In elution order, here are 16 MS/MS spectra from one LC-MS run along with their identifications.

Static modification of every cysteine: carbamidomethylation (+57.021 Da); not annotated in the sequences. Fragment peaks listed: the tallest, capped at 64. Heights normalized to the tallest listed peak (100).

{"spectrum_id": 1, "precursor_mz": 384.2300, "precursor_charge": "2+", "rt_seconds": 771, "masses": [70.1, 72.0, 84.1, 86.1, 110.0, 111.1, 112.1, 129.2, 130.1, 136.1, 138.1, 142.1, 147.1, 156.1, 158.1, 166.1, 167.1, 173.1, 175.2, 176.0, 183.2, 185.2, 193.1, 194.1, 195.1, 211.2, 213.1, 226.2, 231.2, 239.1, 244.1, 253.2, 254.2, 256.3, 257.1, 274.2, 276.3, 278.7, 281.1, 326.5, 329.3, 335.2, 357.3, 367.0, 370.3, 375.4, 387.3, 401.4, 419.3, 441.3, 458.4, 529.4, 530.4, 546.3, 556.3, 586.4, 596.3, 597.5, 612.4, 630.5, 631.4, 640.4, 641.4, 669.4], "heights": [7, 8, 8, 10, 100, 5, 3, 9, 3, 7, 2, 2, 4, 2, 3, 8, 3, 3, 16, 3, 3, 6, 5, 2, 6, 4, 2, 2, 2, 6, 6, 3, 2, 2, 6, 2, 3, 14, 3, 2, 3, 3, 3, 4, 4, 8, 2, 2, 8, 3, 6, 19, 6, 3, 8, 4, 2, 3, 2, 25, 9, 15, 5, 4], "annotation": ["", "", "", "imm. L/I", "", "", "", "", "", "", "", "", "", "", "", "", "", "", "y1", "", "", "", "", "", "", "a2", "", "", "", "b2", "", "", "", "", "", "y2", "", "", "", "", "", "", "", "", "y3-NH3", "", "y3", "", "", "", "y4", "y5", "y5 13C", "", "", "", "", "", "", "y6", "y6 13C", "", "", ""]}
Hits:
* HTAALVR (near certain)
Formula: C33H58N12O9 | Theoretical neutral mass: 766.4450 Da | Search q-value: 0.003 | Residues the ladder does not order: none

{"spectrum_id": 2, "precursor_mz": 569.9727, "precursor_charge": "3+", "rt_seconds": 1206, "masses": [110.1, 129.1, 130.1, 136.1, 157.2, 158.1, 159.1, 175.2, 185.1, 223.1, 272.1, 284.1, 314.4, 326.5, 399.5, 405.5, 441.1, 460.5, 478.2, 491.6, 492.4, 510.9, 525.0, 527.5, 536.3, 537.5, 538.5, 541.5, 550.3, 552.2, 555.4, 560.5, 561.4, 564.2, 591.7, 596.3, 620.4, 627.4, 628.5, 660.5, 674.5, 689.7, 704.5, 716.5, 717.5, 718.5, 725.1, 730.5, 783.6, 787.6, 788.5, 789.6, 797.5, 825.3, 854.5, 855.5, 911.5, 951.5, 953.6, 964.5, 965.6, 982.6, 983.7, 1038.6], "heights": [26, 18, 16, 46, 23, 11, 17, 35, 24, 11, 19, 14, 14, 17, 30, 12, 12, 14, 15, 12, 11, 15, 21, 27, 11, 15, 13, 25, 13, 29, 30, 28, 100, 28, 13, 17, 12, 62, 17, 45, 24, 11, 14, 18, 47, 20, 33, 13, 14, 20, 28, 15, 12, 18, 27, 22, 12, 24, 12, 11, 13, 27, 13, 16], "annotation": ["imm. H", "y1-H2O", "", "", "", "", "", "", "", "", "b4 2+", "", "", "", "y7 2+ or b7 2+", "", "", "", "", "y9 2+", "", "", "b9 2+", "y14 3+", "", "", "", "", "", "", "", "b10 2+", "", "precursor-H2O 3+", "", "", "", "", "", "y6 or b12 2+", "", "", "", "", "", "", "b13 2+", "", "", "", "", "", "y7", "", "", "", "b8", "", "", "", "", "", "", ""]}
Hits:
* KREEPSALHAAEELK (near certain)
Formula: C73H122N22O25 | Theoretical neutral mass: 1706.8951 Da | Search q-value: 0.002 | Residues the ladder does not order: R2-E4, P5-S6, A7-L8, A11-E13, L14-K15

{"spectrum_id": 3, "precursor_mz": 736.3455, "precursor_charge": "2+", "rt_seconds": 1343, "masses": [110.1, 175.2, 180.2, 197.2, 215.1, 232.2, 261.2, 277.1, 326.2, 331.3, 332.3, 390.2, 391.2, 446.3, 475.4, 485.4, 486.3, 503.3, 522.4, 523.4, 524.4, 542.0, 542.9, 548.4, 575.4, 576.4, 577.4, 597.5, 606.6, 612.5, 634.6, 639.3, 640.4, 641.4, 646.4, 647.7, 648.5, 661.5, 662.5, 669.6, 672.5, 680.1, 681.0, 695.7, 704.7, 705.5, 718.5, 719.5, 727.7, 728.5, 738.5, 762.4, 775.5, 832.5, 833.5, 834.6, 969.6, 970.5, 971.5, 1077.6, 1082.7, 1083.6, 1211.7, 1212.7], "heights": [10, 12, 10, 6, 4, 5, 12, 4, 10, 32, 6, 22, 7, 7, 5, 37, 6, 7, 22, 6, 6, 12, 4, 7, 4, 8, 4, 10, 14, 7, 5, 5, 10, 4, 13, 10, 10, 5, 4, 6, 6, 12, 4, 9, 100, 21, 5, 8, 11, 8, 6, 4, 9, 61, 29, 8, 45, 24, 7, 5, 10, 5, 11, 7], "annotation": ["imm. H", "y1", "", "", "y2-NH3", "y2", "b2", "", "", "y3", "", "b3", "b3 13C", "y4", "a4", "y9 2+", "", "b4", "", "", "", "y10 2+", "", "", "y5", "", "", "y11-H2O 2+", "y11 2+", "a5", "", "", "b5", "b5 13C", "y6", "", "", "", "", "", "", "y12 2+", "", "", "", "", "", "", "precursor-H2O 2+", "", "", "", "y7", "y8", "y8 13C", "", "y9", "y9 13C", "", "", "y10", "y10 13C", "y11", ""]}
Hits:
* LM(+15.99)ELHGEAEDVGR (near certain)
Formula: C60H98N18O23S | Theoretical neutral mass: 1470.6773 Da | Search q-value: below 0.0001 | Residues the ladder does not order: none

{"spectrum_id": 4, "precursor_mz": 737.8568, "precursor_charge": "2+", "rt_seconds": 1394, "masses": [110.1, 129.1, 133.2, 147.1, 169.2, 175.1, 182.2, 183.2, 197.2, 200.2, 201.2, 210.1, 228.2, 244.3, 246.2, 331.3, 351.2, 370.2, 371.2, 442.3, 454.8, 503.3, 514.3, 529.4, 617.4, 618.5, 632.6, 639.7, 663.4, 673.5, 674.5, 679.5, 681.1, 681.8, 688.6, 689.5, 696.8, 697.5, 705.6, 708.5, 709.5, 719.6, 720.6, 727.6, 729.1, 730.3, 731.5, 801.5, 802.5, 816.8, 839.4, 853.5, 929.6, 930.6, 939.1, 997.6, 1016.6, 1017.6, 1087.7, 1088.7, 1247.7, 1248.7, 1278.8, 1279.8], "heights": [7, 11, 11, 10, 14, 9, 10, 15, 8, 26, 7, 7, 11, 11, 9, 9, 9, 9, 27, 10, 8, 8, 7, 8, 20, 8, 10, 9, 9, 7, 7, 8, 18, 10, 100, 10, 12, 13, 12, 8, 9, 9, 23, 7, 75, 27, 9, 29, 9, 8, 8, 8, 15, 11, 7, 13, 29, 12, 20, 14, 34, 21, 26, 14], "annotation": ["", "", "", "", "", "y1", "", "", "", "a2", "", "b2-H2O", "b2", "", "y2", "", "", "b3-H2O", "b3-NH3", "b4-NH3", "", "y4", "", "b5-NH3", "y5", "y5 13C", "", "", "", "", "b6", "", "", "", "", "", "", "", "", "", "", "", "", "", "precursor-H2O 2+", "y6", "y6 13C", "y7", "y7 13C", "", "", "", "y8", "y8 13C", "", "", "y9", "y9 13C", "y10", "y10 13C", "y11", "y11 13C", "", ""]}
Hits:
* QVCASQALNQEAR (near certain)
Formula: C58H99N21O22S | Theoretical neutral mass: 1473.6994 Da | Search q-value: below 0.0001 | Residues the ladder does not order: Q1-V2, Q10-E11

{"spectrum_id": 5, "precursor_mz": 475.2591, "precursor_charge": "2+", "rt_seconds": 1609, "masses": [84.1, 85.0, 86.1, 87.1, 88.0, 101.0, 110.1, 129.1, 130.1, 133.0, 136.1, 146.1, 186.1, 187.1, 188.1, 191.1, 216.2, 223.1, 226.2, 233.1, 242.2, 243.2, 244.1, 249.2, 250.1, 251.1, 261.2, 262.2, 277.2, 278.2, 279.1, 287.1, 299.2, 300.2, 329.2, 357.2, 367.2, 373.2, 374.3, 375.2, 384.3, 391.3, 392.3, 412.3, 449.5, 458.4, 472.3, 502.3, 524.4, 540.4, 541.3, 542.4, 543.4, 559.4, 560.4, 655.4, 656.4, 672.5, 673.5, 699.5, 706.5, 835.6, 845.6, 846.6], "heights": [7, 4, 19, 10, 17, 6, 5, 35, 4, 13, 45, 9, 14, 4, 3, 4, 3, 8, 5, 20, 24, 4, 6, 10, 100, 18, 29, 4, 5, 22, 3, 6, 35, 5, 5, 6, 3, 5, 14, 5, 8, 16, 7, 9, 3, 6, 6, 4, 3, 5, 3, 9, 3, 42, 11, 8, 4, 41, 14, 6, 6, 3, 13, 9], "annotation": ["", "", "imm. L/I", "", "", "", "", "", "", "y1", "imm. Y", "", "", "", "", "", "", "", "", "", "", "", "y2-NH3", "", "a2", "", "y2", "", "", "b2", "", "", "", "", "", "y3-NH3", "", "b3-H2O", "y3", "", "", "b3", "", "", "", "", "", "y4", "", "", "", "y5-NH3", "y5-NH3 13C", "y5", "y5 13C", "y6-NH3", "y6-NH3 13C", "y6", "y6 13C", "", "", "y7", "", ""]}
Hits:
* NYLGQLKN (near certain)
Formula: C42H68N12O13 | Theoretical neutral mass: 948.5029 Da | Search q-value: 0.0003 | Residues the ladder does not order: none

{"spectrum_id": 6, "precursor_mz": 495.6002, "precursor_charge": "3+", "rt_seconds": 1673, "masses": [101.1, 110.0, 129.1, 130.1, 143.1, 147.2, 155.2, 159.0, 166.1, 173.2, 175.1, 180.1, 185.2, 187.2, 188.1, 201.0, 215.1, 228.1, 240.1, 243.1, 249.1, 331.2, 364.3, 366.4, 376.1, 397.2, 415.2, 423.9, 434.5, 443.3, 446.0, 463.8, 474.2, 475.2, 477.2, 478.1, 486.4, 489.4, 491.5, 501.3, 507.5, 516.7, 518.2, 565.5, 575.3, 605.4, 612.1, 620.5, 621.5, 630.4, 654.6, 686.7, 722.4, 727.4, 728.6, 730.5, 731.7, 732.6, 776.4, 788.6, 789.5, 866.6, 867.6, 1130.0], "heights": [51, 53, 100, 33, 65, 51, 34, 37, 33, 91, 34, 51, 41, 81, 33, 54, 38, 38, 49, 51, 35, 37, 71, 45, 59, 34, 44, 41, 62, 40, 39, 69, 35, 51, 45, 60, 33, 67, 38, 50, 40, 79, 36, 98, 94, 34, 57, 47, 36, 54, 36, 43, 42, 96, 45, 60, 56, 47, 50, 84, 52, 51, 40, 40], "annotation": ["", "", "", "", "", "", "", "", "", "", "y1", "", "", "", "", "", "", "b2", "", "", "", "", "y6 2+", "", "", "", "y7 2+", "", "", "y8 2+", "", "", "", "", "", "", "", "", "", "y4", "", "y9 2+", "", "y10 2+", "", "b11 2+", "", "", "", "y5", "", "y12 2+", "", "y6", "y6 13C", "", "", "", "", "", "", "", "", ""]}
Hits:
* LNQPFGTPEKPTR (near certain)
Formula: C66H105N19O20 | Theoretical neutral mass: 1483.7783 Da | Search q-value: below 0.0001 | Residues the ladder does not order: K10-P11

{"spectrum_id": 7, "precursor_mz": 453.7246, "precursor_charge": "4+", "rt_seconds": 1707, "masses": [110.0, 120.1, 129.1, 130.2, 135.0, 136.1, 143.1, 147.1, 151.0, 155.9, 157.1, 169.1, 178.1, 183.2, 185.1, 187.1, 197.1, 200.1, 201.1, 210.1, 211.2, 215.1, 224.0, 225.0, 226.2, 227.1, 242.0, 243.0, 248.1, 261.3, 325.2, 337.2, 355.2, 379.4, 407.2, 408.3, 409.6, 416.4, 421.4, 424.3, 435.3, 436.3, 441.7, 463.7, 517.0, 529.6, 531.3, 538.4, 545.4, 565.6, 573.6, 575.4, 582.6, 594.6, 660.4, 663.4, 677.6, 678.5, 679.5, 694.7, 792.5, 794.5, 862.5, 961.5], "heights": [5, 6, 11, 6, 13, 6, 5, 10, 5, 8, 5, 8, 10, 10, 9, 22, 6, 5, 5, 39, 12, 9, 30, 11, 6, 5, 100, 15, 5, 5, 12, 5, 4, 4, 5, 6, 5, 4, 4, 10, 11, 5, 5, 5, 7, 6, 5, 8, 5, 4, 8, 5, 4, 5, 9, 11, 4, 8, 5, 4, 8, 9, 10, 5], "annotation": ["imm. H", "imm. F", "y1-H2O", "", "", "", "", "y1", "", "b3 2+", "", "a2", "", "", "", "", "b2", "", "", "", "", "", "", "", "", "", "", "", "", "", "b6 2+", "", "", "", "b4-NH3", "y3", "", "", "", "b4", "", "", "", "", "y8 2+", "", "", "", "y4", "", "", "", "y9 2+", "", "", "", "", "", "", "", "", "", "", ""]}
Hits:
* VPLNPQMDEDKHFNK (very likely)
Formula: C79H122N22O25S | Theoretical neutral mass: 1810.8672 Da | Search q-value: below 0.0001 | Residues the ladder does not order: V1-P2, P5-Q6, D8-K11, F13-N14

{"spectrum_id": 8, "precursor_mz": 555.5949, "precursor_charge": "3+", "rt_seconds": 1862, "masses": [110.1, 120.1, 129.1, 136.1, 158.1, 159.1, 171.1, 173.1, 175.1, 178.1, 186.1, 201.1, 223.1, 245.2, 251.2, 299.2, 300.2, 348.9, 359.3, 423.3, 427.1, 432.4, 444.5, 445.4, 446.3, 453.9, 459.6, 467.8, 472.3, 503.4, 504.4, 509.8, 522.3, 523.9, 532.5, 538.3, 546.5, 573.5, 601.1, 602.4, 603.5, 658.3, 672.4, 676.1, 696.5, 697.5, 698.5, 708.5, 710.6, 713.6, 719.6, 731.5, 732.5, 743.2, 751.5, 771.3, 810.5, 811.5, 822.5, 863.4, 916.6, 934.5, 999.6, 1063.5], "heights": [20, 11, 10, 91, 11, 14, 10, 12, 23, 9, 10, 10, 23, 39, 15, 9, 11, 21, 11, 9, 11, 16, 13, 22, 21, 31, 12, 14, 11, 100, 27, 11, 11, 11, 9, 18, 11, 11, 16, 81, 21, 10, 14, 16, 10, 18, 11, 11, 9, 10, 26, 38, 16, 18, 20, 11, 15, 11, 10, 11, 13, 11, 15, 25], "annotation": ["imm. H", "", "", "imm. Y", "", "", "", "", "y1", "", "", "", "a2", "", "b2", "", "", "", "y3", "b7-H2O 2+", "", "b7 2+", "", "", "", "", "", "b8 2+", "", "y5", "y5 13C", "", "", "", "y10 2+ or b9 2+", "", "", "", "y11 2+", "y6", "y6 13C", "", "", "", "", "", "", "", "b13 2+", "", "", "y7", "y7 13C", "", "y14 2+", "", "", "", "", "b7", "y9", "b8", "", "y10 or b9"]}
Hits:
* YSVDHM(+15.99)NAEVGSIAR (near certain)
Formula: C69H109N21O25S | Theoretical neutral mass: 1663.7624 Da | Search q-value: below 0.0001 | Residues the ladder does not order: V3-D4, H5-M6, G11-S12

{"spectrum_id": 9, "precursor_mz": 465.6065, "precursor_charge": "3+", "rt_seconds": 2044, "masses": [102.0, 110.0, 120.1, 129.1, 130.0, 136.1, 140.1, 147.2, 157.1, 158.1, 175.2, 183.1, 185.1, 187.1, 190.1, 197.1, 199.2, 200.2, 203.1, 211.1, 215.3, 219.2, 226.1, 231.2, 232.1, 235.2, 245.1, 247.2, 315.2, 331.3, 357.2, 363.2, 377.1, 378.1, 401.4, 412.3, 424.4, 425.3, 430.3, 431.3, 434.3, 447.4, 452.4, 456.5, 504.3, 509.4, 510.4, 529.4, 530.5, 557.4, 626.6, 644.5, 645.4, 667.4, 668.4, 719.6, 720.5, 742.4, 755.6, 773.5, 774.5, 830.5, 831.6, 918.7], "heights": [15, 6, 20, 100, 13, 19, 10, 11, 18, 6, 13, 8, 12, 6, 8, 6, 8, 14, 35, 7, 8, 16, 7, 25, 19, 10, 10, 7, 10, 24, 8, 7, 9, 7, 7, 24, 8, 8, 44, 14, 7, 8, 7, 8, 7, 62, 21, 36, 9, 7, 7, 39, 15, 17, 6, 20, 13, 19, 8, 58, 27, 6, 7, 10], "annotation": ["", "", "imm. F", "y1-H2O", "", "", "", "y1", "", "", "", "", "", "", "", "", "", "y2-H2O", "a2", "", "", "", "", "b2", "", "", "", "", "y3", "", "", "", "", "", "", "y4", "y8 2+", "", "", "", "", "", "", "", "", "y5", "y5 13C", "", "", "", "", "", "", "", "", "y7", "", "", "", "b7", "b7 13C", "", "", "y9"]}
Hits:
* TEFVAKPLPPPAK (near certain)
Formula: C67H107N15O17 | Theoretical neutral mass: 1393.7969 Da | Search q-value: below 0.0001 | Residues the ladder does not order: T1-E2, F3-V4, P11-A12

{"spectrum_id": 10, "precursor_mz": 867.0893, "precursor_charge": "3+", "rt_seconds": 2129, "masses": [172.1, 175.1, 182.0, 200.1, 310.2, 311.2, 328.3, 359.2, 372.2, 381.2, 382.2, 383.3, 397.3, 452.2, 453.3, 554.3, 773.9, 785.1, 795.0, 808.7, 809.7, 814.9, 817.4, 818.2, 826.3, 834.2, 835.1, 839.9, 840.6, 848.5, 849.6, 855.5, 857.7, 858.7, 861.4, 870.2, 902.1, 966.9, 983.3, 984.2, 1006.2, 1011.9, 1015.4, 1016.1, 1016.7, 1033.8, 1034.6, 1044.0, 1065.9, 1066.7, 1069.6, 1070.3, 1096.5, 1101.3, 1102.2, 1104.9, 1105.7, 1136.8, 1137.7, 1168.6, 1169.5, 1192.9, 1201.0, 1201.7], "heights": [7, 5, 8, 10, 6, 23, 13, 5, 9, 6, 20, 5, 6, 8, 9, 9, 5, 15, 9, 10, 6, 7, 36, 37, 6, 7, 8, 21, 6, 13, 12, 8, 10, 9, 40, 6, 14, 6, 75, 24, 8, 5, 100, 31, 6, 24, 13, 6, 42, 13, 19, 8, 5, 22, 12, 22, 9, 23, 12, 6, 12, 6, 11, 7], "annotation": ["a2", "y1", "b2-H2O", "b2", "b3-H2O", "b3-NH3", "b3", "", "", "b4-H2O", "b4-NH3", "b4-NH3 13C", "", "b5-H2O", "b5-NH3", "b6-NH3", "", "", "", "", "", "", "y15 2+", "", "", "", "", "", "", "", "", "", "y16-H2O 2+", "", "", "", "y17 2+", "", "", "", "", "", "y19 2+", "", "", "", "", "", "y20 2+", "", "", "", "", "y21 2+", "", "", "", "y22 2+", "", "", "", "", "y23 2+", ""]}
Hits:
* QAQAATPEAVPLQSM(+15.99)AEAGGTENRR (very likely)
Formula: C105H175N35O40S | Theoretical neutral mass: 2598.2456 Da | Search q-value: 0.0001 | Residues the ladder does not order: Q1-A2, P7-E8, A9-V10, P11-R24

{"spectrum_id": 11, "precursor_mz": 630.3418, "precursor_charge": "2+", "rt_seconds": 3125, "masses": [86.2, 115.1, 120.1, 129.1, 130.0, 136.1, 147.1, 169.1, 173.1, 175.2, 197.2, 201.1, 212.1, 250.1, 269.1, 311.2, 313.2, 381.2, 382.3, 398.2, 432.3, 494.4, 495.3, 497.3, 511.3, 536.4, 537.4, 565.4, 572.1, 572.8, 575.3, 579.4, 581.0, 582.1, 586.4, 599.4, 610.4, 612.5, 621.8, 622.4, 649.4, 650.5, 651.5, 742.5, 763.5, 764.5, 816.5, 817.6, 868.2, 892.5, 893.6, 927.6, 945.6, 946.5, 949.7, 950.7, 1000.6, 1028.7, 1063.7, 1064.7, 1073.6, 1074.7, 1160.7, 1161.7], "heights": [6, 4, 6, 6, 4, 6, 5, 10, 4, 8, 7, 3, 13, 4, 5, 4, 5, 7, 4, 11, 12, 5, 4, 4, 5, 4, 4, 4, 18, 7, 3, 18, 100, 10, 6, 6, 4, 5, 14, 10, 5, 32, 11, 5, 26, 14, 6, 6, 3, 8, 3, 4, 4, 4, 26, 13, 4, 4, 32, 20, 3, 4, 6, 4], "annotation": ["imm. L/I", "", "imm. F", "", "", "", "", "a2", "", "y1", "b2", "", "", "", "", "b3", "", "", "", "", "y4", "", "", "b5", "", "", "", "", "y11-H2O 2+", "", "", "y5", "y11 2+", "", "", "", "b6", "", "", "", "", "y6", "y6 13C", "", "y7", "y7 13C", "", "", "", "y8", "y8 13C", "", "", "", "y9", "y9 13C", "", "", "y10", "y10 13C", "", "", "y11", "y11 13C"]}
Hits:
* VPNGELAFGTVR (near certain)
Formula: C56H90N16O17 | Theoretical neutral mass: 1258.6670 Da | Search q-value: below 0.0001 | Residues the ladder does not order: G9-V11

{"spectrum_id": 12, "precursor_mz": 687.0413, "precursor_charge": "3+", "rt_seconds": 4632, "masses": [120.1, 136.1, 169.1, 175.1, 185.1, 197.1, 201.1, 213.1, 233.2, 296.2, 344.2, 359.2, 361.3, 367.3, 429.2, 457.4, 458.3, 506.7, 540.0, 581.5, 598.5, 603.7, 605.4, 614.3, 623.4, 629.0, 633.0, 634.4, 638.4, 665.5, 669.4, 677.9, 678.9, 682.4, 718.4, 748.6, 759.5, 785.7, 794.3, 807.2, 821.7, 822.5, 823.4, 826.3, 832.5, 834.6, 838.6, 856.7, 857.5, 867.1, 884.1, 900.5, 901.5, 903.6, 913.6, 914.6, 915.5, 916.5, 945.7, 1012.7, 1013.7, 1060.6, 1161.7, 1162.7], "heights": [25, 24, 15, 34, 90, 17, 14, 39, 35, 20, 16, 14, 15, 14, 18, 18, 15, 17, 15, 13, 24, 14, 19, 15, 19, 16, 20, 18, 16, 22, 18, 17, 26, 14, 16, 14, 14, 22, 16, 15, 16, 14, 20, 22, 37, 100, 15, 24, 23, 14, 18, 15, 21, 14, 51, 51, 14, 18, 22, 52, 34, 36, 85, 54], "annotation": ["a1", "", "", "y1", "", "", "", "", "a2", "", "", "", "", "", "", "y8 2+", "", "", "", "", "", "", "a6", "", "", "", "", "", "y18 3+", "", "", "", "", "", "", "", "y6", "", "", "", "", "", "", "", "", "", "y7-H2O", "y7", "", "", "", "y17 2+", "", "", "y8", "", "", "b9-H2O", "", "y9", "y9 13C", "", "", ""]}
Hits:
* M(+15.99)IIDSGTSLIVGPLDEVKR (near certain)
Formula: C89H155N23O30S | Theoretical neutral mass: 2058.1031 Da | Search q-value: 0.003 | Residues the ladder does not order: I3-I10, L14-K18

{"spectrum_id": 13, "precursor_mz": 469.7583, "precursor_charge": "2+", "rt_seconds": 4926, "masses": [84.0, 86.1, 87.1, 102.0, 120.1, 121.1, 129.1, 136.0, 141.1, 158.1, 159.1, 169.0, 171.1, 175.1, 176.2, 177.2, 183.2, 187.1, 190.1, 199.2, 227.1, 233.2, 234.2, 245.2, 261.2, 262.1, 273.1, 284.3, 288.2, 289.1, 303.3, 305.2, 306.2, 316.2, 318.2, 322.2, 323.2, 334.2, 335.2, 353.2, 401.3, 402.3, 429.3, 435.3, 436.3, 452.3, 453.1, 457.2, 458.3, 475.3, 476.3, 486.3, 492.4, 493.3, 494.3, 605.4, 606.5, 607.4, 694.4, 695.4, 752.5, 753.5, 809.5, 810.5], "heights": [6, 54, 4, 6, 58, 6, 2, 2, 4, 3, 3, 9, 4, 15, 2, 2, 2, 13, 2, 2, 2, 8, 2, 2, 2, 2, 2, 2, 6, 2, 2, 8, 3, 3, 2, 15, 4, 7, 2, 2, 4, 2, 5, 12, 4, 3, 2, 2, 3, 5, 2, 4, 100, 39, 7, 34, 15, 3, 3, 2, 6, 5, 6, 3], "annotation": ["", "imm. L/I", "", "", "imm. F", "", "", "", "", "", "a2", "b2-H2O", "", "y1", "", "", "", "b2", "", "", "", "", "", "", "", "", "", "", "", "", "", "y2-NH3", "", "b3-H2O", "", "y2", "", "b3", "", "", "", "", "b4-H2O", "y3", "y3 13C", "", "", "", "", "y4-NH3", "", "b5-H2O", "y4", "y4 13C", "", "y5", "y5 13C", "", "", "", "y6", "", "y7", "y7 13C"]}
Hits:
* EGFLGLFR (near certain)
Formula: C45H67N11O11 | Theoretical neutral mass: 937.5022 Da | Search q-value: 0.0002 | Residues the ladder does not order: none

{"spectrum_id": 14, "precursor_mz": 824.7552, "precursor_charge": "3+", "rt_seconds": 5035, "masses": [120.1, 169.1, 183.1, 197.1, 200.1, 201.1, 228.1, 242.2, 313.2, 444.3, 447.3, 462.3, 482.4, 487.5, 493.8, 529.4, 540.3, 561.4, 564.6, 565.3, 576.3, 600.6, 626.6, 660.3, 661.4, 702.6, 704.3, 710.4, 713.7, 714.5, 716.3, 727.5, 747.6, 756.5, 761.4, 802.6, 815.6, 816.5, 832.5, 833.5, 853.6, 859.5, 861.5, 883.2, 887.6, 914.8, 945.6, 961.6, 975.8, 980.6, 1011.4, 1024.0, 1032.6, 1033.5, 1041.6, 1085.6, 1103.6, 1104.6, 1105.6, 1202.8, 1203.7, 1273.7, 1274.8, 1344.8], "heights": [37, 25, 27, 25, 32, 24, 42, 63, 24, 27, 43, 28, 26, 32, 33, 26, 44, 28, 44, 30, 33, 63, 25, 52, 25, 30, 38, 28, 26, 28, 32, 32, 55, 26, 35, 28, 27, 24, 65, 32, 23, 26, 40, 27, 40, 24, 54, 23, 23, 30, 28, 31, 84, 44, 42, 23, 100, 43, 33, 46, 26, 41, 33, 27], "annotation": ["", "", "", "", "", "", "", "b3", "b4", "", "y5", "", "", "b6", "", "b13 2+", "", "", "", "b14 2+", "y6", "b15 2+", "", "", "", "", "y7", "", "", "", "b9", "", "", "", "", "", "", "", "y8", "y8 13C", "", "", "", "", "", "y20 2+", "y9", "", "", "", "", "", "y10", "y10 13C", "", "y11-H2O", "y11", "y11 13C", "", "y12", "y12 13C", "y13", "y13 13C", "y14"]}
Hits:
* GAIASSASAAQAAAAAVASLQQEGGTGR (near certain)
Formula: C100H170N34O39 | Theoretical neutral mass: 2471.2364 Da | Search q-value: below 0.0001 | Residues the ladder does not order: G1-I3, A7-S8, A10-A13, G24-R28

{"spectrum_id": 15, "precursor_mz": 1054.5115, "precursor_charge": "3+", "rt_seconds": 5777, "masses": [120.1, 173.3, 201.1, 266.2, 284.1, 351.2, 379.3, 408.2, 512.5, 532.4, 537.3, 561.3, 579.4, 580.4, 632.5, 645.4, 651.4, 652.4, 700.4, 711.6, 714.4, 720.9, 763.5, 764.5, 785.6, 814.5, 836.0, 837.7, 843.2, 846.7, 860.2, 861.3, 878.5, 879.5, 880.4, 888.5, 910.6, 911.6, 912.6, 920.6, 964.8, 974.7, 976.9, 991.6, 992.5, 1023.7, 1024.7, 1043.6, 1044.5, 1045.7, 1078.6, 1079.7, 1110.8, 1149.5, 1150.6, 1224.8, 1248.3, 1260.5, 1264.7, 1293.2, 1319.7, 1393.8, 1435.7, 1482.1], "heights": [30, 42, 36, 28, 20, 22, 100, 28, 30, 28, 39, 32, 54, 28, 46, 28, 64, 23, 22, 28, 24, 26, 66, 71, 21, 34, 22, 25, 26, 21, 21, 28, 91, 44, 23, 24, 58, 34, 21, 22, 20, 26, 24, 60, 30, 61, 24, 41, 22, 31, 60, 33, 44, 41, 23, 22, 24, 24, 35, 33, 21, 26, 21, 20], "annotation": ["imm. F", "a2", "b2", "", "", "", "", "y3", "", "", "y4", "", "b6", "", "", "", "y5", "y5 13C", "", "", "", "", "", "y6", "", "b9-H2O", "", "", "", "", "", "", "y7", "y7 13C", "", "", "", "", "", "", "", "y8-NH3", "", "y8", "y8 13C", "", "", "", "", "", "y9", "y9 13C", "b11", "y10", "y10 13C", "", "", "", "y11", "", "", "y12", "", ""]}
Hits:
* TVPPALPGVMFLSGGQSEEDASLNLNEM(+15.99)NK (very likely)
Formula: C135H217N35O48S2 | Theoretical neutral mass: 3160.5057 Da | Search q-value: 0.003 | Residues the ladder does not order: T1-V2, P3-L6, P7-F11, L12-E18, M28-K30

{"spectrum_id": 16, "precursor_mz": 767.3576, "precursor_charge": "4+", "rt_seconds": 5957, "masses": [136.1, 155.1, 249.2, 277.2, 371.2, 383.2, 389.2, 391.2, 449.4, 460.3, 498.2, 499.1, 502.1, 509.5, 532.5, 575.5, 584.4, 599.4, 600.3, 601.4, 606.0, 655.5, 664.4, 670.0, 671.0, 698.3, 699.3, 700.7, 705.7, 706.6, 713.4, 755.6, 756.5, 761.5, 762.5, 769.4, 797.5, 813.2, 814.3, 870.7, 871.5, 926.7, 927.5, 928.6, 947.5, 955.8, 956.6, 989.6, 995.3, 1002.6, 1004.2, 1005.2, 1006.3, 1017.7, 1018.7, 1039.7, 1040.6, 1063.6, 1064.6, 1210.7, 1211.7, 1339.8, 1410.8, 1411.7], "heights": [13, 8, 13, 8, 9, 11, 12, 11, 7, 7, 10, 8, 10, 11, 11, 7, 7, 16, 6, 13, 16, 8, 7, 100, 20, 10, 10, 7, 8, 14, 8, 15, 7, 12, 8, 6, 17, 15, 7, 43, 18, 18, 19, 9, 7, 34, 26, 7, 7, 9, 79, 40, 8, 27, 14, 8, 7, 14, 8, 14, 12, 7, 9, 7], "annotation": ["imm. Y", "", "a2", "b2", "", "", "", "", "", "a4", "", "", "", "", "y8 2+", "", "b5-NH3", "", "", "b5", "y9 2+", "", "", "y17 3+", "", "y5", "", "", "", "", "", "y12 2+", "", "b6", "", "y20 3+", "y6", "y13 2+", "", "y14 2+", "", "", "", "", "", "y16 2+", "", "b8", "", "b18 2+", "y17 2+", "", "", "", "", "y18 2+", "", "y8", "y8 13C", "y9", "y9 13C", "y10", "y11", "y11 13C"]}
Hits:
* YINPLCLDAPGIDDVAEFHEVCESFR (near certain)
Formula: C135H200N34O44S2 | Theoretical neutral mass: 3065.3899 Da | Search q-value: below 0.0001 | Residues the ladder does not order: Y1-I2, N3-L5, L7-D8, G11-I12, H19-E20, C22-R26

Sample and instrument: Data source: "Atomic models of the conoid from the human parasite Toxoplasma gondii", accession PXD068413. organism=Toxoplasma gondii. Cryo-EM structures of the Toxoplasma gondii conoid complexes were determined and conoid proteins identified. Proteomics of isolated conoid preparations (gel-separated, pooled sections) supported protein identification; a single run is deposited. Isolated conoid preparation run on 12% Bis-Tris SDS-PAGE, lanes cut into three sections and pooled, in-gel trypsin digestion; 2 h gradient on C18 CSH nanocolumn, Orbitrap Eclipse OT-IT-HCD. Digestion enzyme: trypsin. Instrument of acquisition: Orbitrap Eclipse. Low-resolution MS/MS; allow 0.5 m/z on fragment masses.